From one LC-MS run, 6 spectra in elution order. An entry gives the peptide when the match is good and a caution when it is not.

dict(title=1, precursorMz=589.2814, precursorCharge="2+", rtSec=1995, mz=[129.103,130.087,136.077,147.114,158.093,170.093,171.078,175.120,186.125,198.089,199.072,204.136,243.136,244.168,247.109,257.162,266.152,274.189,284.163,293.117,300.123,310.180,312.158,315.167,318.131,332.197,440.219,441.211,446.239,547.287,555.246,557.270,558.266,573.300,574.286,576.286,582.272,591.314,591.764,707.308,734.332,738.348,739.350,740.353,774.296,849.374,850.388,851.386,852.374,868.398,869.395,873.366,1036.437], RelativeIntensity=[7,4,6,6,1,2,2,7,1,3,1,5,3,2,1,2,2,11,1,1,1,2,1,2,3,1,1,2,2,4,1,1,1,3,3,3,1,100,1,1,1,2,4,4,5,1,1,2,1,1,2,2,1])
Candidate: QSLE[-18.0106]YENQGK - likely; or QSLEYE[-18.0106]NQGK - unlikely
What each peak is under the best match: 129.103 [y(1)-H2O] | 130.087 [y(1)-NH3] | 136.077 [imm Y] | 147.114 [y(1)] | 186.125 [y(2)-H2O] | 198.089 [b(2)-H2O] | 199.072 [b(2)-NH3] | 204.136 [y(2)] | 312.158 [b(3)-NH3] | 315.167 [y(3)-NH3] | 332.197 [y(3)] | 440.219 [b(4)] | 446.239 [y(4)] | 557.270 [y(5)-H2O] | 738.348 [y(6)] | 849.374 [y(7)]

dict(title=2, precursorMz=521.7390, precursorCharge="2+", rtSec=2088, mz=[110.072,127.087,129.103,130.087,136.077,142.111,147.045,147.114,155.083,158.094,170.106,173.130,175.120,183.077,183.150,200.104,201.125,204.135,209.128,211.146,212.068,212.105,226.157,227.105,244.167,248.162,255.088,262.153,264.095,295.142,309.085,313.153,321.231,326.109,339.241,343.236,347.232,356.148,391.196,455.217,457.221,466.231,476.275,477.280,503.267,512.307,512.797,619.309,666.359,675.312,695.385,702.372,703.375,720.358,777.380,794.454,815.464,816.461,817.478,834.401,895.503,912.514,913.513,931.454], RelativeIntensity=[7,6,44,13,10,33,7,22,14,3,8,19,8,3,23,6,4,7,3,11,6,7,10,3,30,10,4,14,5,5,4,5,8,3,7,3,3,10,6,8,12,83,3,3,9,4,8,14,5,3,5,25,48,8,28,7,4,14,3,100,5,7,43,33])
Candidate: NNN[-17.0265]DVC[+57.0215]VPK - unlikely; or N[-17.0265]NNDVC[+57.0215]VPK - unlikely; or NN[-17.0265]NDVC[+57.0215]VPK - unlikely
What each peak is under the best match: 129.103 [y(1)-H2O] | 130.087 [y(1)-NH3] | 147.114 [y(1)] | 212.068 [b(2)-NH3] | 226.157 [y(2)-H2O] | 244.167 [y(2)] | 309.085 [b(3)-NH3] | 326.109 [b(3)] | 343.236 [y(3)] | 503.267 [y(4)]

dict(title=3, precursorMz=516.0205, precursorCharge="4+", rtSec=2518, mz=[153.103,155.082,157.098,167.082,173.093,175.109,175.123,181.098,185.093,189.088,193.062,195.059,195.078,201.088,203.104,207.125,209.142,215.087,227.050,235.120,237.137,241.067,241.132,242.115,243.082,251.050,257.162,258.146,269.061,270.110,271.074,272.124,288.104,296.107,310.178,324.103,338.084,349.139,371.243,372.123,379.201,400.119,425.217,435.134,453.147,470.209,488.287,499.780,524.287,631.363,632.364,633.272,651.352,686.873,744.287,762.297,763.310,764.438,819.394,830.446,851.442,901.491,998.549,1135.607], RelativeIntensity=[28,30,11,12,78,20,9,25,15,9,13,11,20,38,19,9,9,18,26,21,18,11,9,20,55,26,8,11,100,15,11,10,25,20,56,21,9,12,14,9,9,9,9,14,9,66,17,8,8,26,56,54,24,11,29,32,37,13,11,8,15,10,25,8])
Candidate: AETTSTVHVHPHLYGK[+27.9949]QK - possible
What each peak is: 173.093 [a(2)] | 201.088 [b(2)] | 257.162 [y(2)-H2O] | 258.146 [y(2)-NH3] | 488.287 [y(4)] | 499.780 [y(8)²⁺] | 651.352 [y(5)] | 764.438 [y(6)] | 901.491 [y(7)] | 998.549 [y(8)] | 1135.607 [y(9)]

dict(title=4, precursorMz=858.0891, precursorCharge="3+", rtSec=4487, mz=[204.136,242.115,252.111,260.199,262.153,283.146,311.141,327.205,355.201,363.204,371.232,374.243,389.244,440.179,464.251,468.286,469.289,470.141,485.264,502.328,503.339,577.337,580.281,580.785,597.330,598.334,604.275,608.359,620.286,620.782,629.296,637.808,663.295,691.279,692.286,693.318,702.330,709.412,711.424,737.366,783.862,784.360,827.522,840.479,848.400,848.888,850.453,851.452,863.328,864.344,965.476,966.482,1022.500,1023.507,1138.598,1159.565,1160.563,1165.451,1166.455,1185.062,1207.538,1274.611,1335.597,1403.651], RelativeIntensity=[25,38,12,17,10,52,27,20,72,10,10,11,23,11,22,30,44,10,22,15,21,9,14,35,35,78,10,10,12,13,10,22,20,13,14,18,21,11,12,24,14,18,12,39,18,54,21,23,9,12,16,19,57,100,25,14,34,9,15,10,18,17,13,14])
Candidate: RD[-18.0106]GLALTLSNDVQGDDGRPAYGDGK - unlikely
What each peak is: 204.136 [y(2)] | 283.146 [a(3)] | 311.141 [b(3)] | 355.201 [b(7)²⁺] | 604.275 [y(12)²⁺] | 608.359 [b(6)] | 709.412 [b(7)] | 1138.598 [b(11)] | 1185.062 [b(23)²⁺] | 1207.538 [y(12)] | 1335.597 [y(13)]

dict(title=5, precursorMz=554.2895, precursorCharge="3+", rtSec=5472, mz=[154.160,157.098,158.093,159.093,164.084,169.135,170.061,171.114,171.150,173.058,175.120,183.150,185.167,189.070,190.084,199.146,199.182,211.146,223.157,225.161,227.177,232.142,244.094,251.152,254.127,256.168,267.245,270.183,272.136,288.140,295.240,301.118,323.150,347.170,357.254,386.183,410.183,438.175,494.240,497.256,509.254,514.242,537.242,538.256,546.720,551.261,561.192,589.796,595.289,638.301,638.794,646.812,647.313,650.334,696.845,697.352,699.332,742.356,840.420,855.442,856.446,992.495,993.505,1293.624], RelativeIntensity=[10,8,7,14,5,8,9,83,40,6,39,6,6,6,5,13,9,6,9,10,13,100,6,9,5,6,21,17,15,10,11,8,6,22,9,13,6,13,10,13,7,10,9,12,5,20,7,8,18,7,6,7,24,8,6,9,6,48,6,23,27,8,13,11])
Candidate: AVVVN[+0.9840]GQHIFTFDGR - probable; or AVVVNGQ[+0.9840]HIFTFDGR - unlikely
Chemical formula: C75H113N21O22 | Bonds covered: 11 of 14 | Order not shown by the fragments: A1-V2, N5-Q7
What each peak is under the best match: 158.093 [y(1)-NH3] | 171.114 [b(2)] | 171.150 [int VV-CO] | 173.058 [int N[+0.9840]G] | 175.120 [y(1)] | 199.146 [int VV] | 223.157 [int HI-CO] | 232.142 [y(2)] | 251.152 [int HI] | 270.183 [b(3)] | 301.118 [int N[+0.9840]GQ] | 323.150 [int GQH] | 347.170 [y(3)] | 438.175 [int N[+0.9840]GQH] | 494.240 [y(4)] | 595.289 [y(5)] | 638.301 [y(11)-NH3²⁺] | 646.812 [y(11)²⁺] | 742.356 [y(6)] | 855.442 [y(7)] | 992.495 [y(8)]

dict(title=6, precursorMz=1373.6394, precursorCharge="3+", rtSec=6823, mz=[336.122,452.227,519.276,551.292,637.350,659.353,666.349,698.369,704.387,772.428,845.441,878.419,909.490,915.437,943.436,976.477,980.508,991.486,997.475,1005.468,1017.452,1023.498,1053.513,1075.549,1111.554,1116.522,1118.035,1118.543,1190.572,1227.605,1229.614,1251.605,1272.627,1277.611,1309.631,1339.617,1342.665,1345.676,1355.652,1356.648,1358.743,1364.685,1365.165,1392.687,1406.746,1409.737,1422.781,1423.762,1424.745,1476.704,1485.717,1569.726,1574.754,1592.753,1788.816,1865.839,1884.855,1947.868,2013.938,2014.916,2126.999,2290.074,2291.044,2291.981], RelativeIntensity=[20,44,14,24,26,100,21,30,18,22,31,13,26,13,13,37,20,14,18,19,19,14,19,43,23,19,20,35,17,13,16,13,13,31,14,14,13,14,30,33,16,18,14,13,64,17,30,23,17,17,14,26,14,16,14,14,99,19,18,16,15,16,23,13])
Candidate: IIYGDSTADTFK[+57.0215]HHWYLEPSMYESDVMFFVYNR - unlikely; or IIYGDSTADTFKHH[+57.0215]WYLEPSMYESDVMFFVYNR - unlikely; or IIYGDSTADTFKH[+57.0215]HWYLEPSMYESDVMFFVYNR - unlikely
What each peak is under the best match: 336.122 [int YGD] | 452.227 [y(3)] | 551.292 [y(4)] | 698.369 [y(5)] | 845.441 [y(6)] | 915.437 [b(15)²⁺] | 976.477 [y(7)] | 1053.513 [b(17)²⁺] | 1075.549 [y(8)] | 1118.035 [b(18)²⁺] | 1118.543 [b(18)²⁺ isotope] | 1190.572 [y(9)] | 1277.611 [y(10)] | 1569.726 [y(12)] | 1884.855 [y(15)] | 2126.999 [y(17)] | 2290.074 [y(18)]

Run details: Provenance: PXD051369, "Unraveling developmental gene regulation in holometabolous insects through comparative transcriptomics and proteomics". Sampled organism(s): Bombyx mori. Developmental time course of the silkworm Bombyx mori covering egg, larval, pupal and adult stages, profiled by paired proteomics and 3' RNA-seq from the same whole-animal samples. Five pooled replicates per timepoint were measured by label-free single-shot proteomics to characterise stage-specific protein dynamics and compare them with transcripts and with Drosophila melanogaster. The sample: material: whole animal; time: egg, freshly laid (white); stage: egg. The enzyme used for digestion was trypsin. The instrument in this experiment was Orbitrap Exploris 480; ions were fragmented by HCD.